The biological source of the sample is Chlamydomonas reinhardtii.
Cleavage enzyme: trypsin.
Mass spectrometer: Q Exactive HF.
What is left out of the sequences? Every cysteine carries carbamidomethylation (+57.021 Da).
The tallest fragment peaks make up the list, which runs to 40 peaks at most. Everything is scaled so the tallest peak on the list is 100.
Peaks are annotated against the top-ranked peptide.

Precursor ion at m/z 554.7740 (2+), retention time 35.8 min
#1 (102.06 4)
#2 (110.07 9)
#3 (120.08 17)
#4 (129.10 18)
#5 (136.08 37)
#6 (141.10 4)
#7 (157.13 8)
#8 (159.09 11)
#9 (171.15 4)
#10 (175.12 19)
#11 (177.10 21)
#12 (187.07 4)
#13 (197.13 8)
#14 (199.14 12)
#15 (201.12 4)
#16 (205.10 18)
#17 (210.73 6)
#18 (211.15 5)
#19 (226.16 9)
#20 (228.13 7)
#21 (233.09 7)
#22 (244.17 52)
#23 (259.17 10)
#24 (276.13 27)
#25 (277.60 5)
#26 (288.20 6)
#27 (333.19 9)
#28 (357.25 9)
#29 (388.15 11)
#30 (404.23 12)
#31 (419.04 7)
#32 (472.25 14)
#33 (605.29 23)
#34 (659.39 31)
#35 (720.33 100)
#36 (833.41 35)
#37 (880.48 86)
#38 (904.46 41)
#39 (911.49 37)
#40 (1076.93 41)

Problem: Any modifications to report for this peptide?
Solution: No, none.

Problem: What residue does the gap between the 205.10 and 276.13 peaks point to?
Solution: Gap: 71.03 | Match: alanine (A) | Residue mass: 71.04

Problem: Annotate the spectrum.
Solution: y2 +WK at 333.19 | y3 +A at 404.23 | y7 at 720.33 | y8 +I at 833.41 | y9 +A at 904.46 | b2 +GF at 205.10 | b3 +A at 276.13 | y1-H2O at 129.10 | a2 at 177.10 | F immonium at 120.08

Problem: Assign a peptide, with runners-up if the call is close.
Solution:
* GFAISGGDAWK (confidence 99%)

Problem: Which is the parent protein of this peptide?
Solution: Cytochrome P450 (CHLRE_08g373100v5, A0A2K3DHB8), residues 166 to 176; it is shared, with other genes numbering 1.

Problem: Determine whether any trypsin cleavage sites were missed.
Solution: Missed cleavages: none.

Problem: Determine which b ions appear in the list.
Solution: b2 and b3.